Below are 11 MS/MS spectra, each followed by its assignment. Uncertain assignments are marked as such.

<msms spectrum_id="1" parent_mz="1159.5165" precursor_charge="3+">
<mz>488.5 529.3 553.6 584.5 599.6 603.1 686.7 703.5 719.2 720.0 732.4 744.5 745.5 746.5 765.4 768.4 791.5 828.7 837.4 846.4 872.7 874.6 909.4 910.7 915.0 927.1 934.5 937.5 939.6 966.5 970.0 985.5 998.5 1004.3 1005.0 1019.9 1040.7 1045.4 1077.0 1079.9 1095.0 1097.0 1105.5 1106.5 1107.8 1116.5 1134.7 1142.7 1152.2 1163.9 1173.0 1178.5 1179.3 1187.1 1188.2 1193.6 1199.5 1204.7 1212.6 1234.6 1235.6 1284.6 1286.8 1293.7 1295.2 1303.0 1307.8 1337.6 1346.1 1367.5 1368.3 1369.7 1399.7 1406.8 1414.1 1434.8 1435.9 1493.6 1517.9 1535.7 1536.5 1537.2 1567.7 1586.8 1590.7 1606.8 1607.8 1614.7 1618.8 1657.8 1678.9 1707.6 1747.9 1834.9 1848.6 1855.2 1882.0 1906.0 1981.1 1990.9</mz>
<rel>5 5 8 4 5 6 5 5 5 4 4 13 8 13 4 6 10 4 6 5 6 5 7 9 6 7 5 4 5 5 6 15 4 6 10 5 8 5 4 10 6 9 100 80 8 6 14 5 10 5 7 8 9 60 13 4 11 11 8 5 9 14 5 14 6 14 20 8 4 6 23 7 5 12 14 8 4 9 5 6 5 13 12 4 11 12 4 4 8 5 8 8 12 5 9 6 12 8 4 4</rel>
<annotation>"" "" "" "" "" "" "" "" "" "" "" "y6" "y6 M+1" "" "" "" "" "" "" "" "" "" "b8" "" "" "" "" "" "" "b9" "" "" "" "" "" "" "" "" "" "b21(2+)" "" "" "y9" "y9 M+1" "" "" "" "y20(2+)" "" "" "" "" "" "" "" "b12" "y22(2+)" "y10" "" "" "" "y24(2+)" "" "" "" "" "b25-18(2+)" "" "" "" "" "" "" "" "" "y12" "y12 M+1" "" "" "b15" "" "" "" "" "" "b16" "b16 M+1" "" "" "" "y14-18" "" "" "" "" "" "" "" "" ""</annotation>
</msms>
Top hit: MANYSVDQGLGGENVASSFDDDVPYTPAWNEK, 90%

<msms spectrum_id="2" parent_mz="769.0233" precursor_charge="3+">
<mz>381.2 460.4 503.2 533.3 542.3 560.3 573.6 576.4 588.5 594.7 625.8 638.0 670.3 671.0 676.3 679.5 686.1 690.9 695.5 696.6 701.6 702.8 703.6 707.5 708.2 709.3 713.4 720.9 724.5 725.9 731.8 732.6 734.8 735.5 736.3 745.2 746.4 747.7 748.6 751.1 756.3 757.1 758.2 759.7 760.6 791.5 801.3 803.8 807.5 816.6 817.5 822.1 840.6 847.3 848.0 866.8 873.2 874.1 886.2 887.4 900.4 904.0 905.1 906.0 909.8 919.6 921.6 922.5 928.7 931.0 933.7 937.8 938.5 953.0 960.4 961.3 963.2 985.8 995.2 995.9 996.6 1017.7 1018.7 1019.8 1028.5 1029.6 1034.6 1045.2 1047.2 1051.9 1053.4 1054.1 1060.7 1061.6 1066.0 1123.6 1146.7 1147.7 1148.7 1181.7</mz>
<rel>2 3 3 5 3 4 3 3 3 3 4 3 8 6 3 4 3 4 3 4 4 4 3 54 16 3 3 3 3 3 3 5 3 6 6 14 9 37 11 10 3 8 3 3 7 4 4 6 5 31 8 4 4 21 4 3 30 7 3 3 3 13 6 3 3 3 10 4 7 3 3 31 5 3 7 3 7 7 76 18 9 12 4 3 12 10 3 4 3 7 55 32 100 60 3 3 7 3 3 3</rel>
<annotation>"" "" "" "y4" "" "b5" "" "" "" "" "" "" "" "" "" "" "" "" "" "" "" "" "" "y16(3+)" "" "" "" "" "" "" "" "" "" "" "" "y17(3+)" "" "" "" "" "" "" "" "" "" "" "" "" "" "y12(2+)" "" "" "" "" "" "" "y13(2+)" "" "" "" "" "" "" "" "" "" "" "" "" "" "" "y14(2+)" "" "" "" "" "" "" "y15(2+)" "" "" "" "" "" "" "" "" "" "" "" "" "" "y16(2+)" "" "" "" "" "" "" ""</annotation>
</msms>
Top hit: ALMDELYEEYKKEEM(ox)PNR as its M+1 isotope, 99%

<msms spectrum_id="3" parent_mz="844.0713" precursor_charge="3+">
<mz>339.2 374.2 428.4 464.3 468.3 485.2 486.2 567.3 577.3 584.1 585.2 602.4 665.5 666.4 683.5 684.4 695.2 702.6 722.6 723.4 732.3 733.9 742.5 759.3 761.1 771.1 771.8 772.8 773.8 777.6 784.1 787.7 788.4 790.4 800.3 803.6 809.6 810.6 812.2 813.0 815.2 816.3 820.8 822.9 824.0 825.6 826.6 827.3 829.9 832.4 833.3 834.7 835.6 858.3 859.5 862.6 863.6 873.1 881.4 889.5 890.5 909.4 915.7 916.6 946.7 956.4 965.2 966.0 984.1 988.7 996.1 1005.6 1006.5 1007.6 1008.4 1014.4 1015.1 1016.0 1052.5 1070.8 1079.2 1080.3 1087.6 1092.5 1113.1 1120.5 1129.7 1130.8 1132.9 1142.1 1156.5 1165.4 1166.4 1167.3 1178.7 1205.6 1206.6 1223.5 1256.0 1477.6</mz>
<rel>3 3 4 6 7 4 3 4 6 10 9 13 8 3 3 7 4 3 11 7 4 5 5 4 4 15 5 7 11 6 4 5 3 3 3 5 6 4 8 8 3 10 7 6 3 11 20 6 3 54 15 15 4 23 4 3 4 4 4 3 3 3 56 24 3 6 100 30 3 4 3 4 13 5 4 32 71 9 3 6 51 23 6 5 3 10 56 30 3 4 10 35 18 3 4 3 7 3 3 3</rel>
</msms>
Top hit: none found

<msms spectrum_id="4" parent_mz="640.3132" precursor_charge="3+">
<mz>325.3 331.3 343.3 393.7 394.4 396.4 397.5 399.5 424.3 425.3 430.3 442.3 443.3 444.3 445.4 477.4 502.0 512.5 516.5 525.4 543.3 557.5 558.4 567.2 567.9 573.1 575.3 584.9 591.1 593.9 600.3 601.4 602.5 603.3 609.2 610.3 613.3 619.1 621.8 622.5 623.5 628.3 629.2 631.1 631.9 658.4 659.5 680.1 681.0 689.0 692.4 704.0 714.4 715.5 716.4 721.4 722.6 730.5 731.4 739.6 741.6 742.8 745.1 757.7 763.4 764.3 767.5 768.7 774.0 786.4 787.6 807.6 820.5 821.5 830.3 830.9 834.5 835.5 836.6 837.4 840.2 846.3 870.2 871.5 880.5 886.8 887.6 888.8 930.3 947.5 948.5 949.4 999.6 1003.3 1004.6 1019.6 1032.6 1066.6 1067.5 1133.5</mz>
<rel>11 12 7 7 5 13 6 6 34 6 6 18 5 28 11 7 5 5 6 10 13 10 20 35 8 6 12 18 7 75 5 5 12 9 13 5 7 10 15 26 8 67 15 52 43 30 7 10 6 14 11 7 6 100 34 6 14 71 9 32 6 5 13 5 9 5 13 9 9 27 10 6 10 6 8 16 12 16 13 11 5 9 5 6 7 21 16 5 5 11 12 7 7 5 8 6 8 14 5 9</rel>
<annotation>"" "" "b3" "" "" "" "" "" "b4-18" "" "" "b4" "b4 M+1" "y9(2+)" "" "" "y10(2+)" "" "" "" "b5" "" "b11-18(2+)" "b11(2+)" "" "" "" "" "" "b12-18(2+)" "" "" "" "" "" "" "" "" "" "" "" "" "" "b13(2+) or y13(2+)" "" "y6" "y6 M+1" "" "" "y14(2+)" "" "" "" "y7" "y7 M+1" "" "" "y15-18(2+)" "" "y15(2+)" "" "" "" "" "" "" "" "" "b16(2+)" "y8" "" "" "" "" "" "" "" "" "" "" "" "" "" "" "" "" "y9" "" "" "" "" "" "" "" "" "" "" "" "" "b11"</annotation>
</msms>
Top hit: EVNVTDSN(deam)GDTAGGDLIIK, 90%

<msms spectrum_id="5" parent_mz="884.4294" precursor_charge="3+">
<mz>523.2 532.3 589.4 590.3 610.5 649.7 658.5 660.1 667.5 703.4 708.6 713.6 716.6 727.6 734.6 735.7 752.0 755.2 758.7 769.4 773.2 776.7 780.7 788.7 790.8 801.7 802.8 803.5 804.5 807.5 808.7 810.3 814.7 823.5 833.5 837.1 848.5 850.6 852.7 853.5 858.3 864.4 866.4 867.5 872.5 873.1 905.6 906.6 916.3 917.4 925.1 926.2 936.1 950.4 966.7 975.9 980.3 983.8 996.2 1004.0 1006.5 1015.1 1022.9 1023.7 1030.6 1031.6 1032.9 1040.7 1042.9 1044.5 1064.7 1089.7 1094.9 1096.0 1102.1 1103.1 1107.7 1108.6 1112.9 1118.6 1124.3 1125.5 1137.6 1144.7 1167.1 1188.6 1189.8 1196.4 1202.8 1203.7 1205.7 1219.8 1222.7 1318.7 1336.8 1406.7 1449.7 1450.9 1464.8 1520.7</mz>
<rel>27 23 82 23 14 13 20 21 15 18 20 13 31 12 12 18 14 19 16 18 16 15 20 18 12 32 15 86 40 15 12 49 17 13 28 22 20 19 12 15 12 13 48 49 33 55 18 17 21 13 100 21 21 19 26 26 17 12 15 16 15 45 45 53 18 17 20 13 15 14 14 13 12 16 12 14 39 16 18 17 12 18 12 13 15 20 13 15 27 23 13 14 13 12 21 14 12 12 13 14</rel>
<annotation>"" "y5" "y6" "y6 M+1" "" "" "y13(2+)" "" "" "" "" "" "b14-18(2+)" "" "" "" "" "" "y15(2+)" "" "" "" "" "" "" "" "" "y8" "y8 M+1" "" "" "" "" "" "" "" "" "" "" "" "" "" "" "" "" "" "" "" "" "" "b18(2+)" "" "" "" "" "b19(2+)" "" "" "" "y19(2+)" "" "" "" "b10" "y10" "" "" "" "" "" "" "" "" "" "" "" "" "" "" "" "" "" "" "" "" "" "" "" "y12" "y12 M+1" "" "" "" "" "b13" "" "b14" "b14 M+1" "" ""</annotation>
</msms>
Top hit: ESGDGTVFETLSILGN(deam)NITIGGADNR, 50%; ESGDGTVFETLSILGNN(deam)ITIGGADNR, 25%; none of these, 25%

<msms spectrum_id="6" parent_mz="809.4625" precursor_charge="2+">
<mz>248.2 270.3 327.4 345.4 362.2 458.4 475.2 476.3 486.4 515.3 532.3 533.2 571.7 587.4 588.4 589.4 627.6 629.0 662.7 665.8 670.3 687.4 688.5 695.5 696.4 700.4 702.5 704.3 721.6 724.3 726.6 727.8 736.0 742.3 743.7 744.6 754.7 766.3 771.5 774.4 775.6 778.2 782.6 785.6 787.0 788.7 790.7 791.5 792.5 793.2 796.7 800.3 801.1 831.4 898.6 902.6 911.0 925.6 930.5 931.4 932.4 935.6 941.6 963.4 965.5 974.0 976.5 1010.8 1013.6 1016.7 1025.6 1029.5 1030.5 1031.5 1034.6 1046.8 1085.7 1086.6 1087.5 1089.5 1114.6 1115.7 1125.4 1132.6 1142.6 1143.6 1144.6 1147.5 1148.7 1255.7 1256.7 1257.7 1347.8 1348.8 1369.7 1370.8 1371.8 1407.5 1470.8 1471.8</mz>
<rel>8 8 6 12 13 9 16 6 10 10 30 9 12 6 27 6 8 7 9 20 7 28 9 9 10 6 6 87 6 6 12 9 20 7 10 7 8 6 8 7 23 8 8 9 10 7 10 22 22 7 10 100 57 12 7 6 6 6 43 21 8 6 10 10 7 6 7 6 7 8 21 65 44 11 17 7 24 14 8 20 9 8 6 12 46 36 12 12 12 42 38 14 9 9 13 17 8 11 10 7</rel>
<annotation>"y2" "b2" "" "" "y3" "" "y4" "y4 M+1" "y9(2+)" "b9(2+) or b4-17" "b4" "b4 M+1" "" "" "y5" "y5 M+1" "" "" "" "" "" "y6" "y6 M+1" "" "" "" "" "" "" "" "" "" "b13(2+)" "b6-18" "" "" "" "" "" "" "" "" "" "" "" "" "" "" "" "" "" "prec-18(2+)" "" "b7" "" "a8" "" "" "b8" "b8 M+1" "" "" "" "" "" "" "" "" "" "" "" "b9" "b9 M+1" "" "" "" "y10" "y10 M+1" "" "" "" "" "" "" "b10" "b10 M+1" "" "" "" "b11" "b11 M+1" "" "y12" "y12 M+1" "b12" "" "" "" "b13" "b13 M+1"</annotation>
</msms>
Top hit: IRFDNNAVVLLNTK as its M+1 isotope, 99%

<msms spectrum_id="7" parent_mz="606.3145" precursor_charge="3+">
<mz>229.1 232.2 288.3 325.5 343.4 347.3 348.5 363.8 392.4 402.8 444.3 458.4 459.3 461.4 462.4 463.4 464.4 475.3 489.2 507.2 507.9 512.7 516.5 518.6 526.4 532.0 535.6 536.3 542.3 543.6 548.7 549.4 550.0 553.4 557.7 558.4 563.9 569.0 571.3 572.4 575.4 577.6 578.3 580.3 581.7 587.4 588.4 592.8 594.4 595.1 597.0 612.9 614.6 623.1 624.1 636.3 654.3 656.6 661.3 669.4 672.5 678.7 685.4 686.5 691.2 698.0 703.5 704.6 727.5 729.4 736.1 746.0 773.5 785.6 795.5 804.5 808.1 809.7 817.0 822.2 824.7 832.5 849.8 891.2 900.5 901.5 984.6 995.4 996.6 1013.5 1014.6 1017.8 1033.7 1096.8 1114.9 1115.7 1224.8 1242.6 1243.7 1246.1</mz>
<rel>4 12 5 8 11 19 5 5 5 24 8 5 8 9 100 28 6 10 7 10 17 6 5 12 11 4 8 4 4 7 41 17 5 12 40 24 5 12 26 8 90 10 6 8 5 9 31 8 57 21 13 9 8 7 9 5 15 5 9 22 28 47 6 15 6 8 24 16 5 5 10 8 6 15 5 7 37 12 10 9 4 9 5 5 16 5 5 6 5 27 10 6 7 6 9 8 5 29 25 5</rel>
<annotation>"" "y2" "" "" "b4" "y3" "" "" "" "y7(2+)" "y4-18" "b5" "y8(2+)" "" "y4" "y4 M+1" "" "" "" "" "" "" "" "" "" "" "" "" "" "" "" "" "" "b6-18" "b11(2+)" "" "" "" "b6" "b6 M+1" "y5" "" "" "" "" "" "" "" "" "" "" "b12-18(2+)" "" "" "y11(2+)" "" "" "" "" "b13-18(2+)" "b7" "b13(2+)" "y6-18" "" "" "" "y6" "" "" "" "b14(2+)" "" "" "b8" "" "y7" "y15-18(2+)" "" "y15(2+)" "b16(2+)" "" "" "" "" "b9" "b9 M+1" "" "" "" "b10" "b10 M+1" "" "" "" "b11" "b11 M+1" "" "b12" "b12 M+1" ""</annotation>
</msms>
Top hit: LAGTDLTLDLTQIDN(deam)GR, 98%

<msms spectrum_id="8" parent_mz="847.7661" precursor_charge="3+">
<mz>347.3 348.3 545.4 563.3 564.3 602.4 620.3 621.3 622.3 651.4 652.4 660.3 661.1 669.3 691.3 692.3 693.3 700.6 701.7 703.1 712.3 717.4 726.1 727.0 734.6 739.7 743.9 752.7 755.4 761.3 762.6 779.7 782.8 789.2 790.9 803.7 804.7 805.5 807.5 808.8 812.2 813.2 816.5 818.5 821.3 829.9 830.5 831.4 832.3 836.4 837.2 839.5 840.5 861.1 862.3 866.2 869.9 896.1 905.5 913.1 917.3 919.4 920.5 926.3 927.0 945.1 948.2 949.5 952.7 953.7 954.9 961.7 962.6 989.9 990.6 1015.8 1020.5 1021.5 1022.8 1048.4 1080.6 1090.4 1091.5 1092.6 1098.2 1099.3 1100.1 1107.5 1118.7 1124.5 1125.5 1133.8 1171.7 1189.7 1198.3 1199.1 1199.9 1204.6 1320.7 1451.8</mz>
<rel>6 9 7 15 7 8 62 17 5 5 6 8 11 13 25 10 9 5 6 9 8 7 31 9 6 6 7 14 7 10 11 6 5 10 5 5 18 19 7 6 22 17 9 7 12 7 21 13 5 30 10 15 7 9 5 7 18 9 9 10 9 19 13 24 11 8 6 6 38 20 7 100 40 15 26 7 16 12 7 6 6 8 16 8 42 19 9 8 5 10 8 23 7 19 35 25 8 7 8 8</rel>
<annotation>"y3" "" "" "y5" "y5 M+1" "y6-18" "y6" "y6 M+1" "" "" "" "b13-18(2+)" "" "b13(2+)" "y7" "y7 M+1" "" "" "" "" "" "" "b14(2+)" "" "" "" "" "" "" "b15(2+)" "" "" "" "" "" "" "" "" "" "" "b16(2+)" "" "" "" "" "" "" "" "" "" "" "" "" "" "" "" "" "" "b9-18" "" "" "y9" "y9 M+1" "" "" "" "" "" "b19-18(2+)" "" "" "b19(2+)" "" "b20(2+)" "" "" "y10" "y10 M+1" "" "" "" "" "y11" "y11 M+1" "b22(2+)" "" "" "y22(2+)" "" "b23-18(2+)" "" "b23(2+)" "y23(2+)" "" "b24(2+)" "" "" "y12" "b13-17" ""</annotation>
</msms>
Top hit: QAQTQAGTHTVTIIATDIAGN(deam)TAEK, 90%

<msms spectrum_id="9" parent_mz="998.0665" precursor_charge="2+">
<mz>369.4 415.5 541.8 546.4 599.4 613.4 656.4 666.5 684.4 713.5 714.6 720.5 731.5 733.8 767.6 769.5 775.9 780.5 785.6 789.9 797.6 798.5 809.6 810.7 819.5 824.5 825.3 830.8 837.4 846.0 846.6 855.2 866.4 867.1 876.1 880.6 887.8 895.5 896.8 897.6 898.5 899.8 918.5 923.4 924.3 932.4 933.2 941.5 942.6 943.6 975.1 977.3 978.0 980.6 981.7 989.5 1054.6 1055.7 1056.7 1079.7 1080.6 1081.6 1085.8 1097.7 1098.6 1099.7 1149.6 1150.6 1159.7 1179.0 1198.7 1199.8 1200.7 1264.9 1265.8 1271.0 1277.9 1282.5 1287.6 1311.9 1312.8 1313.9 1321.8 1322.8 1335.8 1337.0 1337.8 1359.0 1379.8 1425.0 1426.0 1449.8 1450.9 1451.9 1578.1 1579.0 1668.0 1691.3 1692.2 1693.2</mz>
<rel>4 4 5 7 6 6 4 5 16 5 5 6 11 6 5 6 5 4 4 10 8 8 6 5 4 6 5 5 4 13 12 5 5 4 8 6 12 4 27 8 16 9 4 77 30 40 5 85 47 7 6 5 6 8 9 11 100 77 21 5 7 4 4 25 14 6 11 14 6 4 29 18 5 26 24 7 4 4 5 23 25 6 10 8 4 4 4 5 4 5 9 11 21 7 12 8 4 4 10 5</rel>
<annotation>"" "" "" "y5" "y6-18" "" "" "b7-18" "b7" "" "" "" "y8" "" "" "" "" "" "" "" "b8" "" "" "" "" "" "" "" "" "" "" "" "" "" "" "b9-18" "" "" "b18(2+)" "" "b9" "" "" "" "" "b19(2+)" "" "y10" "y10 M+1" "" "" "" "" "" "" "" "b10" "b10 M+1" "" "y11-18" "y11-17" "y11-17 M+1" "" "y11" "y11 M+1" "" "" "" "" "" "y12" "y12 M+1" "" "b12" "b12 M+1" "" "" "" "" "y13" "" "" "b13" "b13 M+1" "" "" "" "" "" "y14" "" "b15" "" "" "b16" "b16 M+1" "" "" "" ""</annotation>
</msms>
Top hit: ASGIELIITRPLGGAQLTAN, 99%

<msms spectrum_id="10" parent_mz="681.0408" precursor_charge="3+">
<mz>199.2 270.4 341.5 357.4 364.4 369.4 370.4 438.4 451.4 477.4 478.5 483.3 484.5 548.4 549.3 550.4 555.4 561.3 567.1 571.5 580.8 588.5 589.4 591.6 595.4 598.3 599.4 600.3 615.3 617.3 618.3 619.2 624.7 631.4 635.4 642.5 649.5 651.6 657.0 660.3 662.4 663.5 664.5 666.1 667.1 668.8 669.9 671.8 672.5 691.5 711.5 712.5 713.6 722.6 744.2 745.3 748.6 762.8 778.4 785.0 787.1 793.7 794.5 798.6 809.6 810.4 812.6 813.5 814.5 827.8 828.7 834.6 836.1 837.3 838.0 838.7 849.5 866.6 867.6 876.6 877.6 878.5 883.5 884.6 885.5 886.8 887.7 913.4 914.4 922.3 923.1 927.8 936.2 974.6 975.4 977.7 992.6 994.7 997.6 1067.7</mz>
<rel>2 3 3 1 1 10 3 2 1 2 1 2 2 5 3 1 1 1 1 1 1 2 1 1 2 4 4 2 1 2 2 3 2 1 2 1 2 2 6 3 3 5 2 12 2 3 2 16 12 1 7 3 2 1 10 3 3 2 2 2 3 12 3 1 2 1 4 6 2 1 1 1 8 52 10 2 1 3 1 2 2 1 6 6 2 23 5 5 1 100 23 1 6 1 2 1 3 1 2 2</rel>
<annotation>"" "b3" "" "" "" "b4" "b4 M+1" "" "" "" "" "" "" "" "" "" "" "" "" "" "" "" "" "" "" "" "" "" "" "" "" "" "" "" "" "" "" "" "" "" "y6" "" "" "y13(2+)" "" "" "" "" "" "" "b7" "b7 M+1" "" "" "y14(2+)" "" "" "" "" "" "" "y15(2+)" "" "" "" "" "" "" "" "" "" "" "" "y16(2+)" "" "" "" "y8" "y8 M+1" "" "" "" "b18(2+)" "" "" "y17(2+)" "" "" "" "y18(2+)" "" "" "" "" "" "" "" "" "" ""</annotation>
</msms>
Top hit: VVAVSVRPPAAQGFTIN(deam)GEK, 95%

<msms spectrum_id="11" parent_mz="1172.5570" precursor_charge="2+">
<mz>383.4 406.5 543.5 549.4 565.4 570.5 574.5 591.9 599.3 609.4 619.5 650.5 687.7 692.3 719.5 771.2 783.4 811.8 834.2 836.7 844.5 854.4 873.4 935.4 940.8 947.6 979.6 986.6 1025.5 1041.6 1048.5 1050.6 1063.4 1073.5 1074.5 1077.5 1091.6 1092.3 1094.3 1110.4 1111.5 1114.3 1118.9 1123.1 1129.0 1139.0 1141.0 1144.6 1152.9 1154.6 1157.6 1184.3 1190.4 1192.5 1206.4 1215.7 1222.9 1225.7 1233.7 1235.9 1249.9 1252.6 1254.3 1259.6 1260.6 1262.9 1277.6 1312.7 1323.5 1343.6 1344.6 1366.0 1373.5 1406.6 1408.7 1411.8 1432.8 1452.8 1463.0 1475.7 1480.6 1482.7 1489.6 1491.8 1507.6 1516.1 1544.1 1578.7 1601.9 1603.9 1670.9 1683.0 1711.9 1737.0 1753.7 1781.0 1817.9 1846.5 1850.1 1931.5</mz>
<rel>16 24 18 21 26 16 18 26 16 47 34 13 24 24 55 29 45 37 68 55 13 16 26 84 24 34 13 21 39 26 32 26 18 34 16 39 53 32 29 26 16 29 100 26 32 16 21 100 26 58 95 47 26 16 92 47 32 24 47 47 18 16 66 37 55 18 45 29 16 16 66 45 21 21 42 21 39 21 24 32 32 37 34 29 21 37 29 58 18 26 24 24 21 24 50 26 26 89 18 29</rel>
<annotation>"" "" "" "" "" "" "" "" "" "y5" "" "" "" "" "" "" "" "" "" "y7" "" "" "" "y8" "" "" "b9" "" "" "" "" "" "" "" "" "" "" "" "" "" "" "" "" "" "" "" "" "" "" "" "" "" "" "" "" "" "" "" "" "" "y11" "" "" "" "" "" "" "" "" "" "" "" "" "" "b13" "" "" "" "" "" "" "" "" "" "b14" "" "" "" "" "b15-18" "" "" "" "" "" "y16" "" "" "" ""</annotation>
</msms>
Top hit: YINATVDDSDEANVNLYIASR as its M+1 isotope, 15%; YINATVDDSDEAN(deam)VNLYIASR, 10%; none of these, 75%

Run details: The study covers Bathymodiolus thermophilus and Bathymodiolus azoricus. Proteins were proteolysed with trypsin. MS2 resolution: low (0.5 m/z tolerance).